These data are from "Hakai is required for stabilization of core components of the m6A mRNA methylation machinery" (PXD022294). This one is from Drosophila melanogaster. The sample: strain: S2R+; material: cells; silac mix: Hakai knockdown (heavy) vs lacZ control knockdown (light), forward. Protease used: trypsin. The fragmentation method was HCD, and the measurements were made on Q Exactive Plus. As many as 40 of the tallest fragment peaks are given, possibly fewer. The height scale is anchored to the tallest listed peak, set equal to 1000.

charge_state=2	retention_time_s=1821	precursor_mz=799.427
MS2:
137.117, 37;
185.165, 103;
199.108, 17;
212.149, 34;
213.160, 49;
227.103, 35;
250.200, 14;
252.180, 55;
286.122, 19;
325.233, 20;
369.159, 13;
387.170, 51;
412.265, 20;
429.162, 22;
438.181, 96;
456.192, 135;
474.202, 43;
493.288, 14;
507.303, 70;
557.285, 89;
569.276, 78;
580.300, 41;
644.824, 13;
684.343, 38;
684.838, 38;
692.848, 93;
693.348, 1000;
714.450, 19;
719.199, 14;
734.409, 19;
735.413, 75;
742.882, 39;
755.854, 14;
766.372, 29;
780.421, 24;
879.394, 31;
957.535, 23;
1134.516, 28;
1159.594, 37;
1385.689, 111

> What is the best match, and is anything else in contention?
* IVPESDNEAK(+8.01)PSAPK(+8.01) [near certain]

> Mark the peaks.
137.117 y1-H2O+; 185.165 a2+; 199.108 PE-CO internal; 213.160 b2+; 227.103 PE internal; 252.180 y2+; 429.162 PESD internal; 507.303 y5+; 580.300 y11++; 644.824 y12++; 684.343 y13-H2O++; 684.838 y13-NH3++; 693.348 y13++; 714.450 y7+; 742.882 y14++; 957.535 y9+; 1159.594 y11+; 1385.689 y13+

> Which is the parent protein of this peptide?
RNA polymerase II-associated protein 3 (spag, Q86PC1), residues 346 to 360.

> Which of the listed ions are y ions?
y2, y5, y7, y9, y11, y12, y13 and y14.

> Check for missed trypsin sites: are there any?
No missed cleavages.

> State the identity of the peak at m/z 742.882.
m/z 742.882, ion y14++, the last 14 residues (VPESDNEAKPSAPK), charge 2+.